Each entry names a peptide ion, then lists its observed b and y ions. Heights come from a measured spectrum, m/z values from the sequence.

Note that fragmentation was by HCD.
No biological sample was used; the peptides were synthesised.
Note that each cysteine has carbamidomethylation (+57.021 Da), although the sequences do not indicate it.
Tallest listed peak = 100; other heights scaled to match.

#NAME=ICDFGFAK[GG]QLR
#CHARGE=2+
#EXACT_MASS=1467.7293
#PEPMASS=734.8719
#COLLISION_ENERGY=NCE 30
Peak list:
[175.1190,21] <y1>
[274.1220,38] <b2>
[288.2030,10] <y2>
[389.1489,50] <b3>
[416.2616,22] <y3>
[467.2669,2] <y7²⁺>
[536.2173,4] <b4>
[540.8011,10] <y8²⁺>
[593.2388,3] <b5>
[598.3146,5] <y9²⁺>
[658.3995,30] <y4>
[678.3299,41] <y10²⁺>
[729.4366,52] <y5>
[876.5050,30] <y6>
[933.5265,99] <y7>
[1053.4822,3] <b8>
[1080.5948,50] <y8>
[1195.6218,100] <y9>
[1355.6525,13] <y10>

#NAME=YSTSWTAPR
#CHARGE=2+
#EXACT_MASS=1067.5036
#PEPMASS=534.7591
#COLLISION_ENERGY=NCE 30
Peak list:
[175.1190,5] <y1>
[251.1026,29] <b2>
[272.1717,19] <y2>
[315.6715,10] <y5²⁺>
[343.2088,29] <y3>
[352.1503,1] <b3>
[359.1876,1] <y6²⁺>
[409.7114,2] <y7²⁺>
[439.1823,1] <b4>
[444.2565,81] <y4>
[630.3358,73] <y5>
[717.3679,79] <y6>
[818.4155,100] <y7>
[905.4476,64] <y8>

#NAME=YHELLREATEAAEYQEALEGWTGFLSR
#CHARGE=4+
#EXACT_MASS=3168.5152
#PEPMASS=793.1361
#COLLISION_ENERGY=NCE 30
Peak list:
[175.1190,8] <y1>
[262.1510,12] <y2>
[301.1295,13] <b2>
[375.2350,8] <y3>
[430.1721,4] <b3>
[433.7296,2] <y7²⁺>
[505.2476,3] <b13³⁺>
[522.3035,8] <y4>
[543.2562,2] <b4>
[557.2880,3] <b9²⁺>
[559.6020,4] <b14³⁺>
[579.3250,46] <y5>
[583.3036,1] <y10²⁺>
[602.2882,4] <b15³⁺>
[621.8093,11] <b10²⁺>
[645.3024,15] <b16³⁺>
[656.3402,3] <b5>
[657.3279,29] <b11²⁺>
[668.9814,3] <b17³⁺>
[680.3726,43] <y6>
[692.8464,33] <b12²⁺>
[747.3728,1] <y13²⁺>
[757.3677,100] <b13²⁺>
[812.4413,2] <b6>
[838.8994,25] <b14²⁺>
[866.4519,26] <y7>
[902.9286,27] <b15²⁺>
[923.4734,73] <y8>
[941.4839,1] <b7>
[967.4500,29] <b16²⁺>
[1002.9685,30] <b17²⁺>
[1012.5211,5] <b8>
[1052.5160,40] <y9>
[1059.5105,7] <b18²⁺>
[1113.5687,4] <b9>
[1124.0319,3] <b19²⁺>
[1152.5426,6] <b20²⁺>
[1165.6000,13] <y10>
[1236.6372,6] <y11>
[1242.6113,6] <b10>
[1313.6484,4] <b11>
[1365.6797,3] <y12>
[1384.6855,5] <b12>
[1513.7281,7] <b13>
[1676.7915,3] <b14>

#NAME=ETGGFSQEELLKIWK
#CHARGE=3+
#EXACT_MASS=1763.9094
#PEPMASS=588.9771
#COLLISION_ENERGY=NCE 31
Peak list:
[147.1128,11] <y1>
[231.0975,8] <b2>
[333.1921,22] <y2>
[345.1405,5] <b4>
[400.7733,3] <y6²⁺>
[446.2762,12] <y3>
[465.2946,2] <y7²⁺>
[492.2089,2] <b5>
[529.8159,9] <y8²⁺>
[574.3712,14] <y4>
[593.8452,13] <y9²⁺>
[637.3611,100] <y10²⁺>
[687.4552,11] <y5>
[710.8954,25] <y11²⁺>
[739.4061,17] <y12²⁺>
[767.9169,44] <y13²⁺>
[800.5392,10] <y6>
[818.4407,5] <y14²⁺>
[929.5818,13] <y7>
[1058.6245,21] <y8>
[1186.6830,2] <y9>
[1273.7151,2] <y10>

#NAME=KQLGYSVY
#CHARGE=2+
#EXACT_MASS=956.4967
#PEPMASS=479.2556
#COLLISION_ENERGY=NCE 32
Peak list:
[182.0812,100] <y1>
[257.1608,5] <b2>
[281.1496,7] <y2>
[370.2449,8] <b3>
[427.2664,5] <b4>
[590.3297,13] <b5>
[677.3617,33] <b6>
[776.4301,18] <b7>

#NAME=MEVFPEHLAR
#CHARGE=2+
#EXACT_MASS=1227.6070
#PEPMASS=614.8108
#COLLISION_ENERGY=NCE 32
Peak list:
[175.1190,4] <y1>
[246.1561,3] <y2>
[261.0904,78] <b2>
[359.2401,3] <y3>
[360.1588,34] <b3>
[361.7008,27] <y6²⁺>
[435.2350,15] <y7²⁺>
[484.7693,2] <y8²⁺>
[496.2990,12] <y4>
[549.2905,1] <y9²⁺>
[625.3416,6] <y5>
[722.3944,100] <y6>
[869.4628,37] <y7>
[968.5312,25] <y8>
[1097.5739,6] <y9>

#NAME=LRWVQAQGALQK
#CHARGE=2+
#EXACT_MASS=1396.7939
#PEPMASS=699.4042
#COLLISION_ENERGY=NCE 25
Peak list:
[147.1128,41] <y1>
[270.1924,8] <b2>
[275.1714,57] <y2>
[388.2554,21] <y3>
[456.2718,4] <b3>
[459.2926,5] <y4>
[470.2616,17] <b8²⁺>
[505.7802,30] <b9²⁺>
[516.3140,30] <y5>
[555.3401,17] <b4>
[562.3222,23] <b10²⁺>
[626.3515,21] <b11²⁺>
[683.3987,28] <b5>
[715.4097,18] <y7>
[754.4359,21] <b6>
[843.4683,6] <y8>
[882.4944,45] <b7>
[939.5159,12] <b8>
[1010.5530,71] <b9>
[1123.6371,100] <b10>
[1128.6160,18] <y10>
[1251.6957,56] <b11>

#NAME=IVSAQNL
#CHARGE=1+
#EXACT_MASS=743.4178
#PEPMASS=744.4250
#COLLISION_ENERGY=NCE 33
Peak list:
[132.1019,25] <y1>
[213.1598,100] <b2>
[246.1448,55] <y2>
[300.1918,71] <b3>
[371.2289,24] <b4>
[374.2034,48] <y3>
[445.2405,8] <y4>
[499.2875,27] <b5>
[532.2725,10] <y5>
[613.3304,12] <b6>
[631.3409,5] <y6>

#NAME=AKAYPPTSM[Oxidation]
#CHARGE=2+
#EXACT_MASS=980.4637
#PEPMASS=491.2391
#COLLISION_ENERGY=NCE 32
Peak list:
[166.0532,45] <y1>
[200.1394,17] <b2>
[253.0853,40] <y2>
[266.1499,2] <b5²⁺>
[271.1765,9] <b3>
[354.1329,5] <y3>
[434.2398,23] <b4>
[451.1857,29] <y4>
[548.2385,100] <y5>
[628.3453,1] <b6>
[729.3930,6] <b7>
[816.4250,5] <b8>

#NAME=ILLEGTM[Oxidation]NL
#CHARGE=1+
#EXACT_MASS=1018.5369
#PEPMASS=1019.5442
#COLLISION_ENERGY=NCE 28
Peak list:
[227.1754,42] <b2>
[340.2595,22] <b3>
[393.1802,73] <y3>
[469.3021,20] <b4>
[494.2279,39] <y4>
[526.3235,9] <b5>
[551.2494,56] <y5>
[627.3712,28] <b6>
[680.2920,74] <y6>
[774.4066,30] <b7>
[793.3760,100] <y7>
[888.4495,44] <b8>
[906.4601,17] <y8>